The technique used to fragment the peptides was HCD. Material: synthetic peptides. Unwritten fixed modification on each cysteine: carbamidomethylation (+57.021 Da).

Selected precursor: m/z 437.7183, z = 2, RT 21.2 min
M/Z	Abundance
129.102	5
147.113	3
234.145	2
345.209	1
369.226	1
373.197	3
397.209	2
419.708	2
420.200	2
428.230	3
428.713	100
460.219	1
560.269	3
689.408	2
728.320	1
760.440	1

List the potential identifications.
EGKYYSK
ID confidence: 0.99

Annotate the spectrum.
{"y(1)-H2O": 129.102, "y(1)": 147.113, "y(2)": 234.145, "y(6)^2": 373.197, "y(3)": 397.209, "precursor-H2O^2": 428.713, "b(4)-H2O": 460.219, "y(4)": 560.269, "b(6)": 728.320}